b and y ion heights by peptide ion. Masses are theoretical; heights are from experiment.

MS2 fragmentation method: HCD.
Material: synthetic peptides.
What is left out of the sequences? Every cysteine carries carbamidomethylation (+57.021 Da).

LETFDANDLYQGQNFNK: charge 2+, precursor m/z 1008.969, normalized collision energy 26
147.113 (10.4) <y1>
243.134 (34.5) <b2>
261.156 (35.5) <y2>
344.182 (33.7) <b3>
408.224 (22.4) <y3>
491.250 (5.3) <b4>
522.267 (46.6) <y4>
606.277 (20.3) <b5>
650.326 (11.3) <y5>
677.314 (13.1) <b6>
707.347 (100.0) <y6>
791.357 (10.1) <b7>
835.406 (73.0) <y7>
837.381 (16.6) <y14^2>
887.905 (21.7) <y15^2>
906.384 (23.3) <b8>
998.469 (94.4) <y8>
1019.468 (12.9) <b9>
1111.553 (34.0) <y9>
1182.531 (10.5) <b10>
1226.580 (35.9) <y10>
1310.590 (10.7) <b11>
1340.623 (43.2) <y11>
1411.660 (29.9) <y12>
1495.670 (4.4) <b13>
1526.687 (22.7) <y13>
1673.755 (4.4) <y14>
1774.803 (3.6) <y15>

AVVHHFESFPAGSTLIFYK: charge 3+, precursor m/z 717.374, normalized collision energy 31
147.113 (17.2) <y1>
171.113 (11.2) <b2>
270.181 (2.1) <b3>
310.176 (16.2) <y2>
346.187 (2.9) <b6^2>
407.240 (10.1) <b4>
410.709 (25.0) <b7^2>
454.225 (48.3) <b8^2>
457.245 (26.4) <y3>
527.759 (15.1) <b9^2>
544.299 (23.7) <b5>
548.805 (100.0) <y10^2>
570.329 (14.6) <y4>
576.285 (16.0) <b10^2>
611.804 (9.1) <b11^2>
622.340 (9.7) <y11^2>
683.413 (8.2) <y5>
691.367 (15.2) <b6>
784.460 (6.6) <y6>
820.410 (21.9) <b7>
871.492 (9.4) <y7>
907.442 (30.0) <b8>
928.514 (56.5) <y8>
999.551 (48.3) <y9>
1054.510 (31.4) <b9>
1096.604 (60.8) <y10>
1222.600 (15.5) <b11>
1330.704 (3.2) <y12>

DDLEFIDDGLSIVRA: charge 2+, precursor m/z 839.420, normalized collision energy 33
231.061 (23.0) <b2>
246.156 (10.8) <y2>
344.145 (48.4) <b3>
345.224 (13.3) <y3>
458.309 (9.1) <y4>
473.188 (44.9) <b4>
545.341 (25.0) <y5>
620.256 (16.1) <b5>
658.425 (5.3) <y6>
715.446 (50.3) <y7>
733.340 (2.4) <b6>
830.473 (40.9) <y8>
945.500 (100.0) <y9>
1058.584 (70.0) <y10>
1205.652 (65.6) <y11>
1334.695 (17.9) <y12>

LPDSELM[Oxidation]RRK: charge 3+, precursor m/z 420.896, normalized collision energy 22
147.113 (0.3) <y1>
211.144 (3.1) <b2>
326.171 (0.4) <b3>
360.221 (1.2) <y5^2>
413.203 (0.1) <b4>
424.742 (0.3) <y6^2>
468.258 (6.9) <y7^2>
525.772 (26.6) <y8^2>
557.787 (0.1) <b9^2>
574.298 (100.0) <y9^2>

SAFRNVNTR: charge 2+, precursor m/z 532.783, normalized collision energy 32
159.076 (47.9) <b2>
175.119 (85.7) <y1>
276.167 (15.1) <y2>
306.145 (8.4) <b3>
380.215 (10.4) <y6^2>
390.210 (32.1) <y3>
395.204 (5.0) <b7^2>
445.728 (15.1) <b8^2>
453.749 (13.5) <y7^2>
462.246 (21.6) <b4>
489.278 (37.0) <y4>
576.289 (17.5) <b5>
603.321 (100.0) <y5>
675.357 (35.4) <b6>
759.422 (2.8) <y6>
789.400 (50.4) <b7>
890.448 (53.2) <b8>

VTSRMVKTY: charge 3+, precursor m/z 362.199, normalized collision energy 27
182.081 (25.5) <y1>
201.123 (21.2) <b2>
283.129 (35.7) <y2>
411.224 (6.2) <y3>
442.737 (28.5) <y7^2>
493.260 (100.0) <y8^2>
575.297 (21.1) <b5>
641.333 (3.8) <y5>
797.434 (1.8) <y6>

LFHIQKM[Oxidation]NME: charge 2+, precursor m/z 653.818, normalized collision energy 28
148.060 (18.5) <y1>
279.101 (15.1) <y2>
398.219 (97.3) <b3>
455.212 (2.8) <y7^2>
457.749 (3.7) <b7^2>
511.303 (21.1) <b4>
514.771 (15.3) <b8^2>
523.742 (100.0) <y8^2>
540.179 (5.8) <y4>
580.291 (20.1) <b9^2>
597.276 (20.2) <y9^2>
639.361 (17.2) <b5>
668.274 (18.5) <y5>
767.456 (5.8) <b6>
796.333 (22.6) <y6>
909.417 (25.1) <y7>
914.492 (3.5) <b7>
1028.535 (6.6) <b8>
1046.476 (13.5) <y8>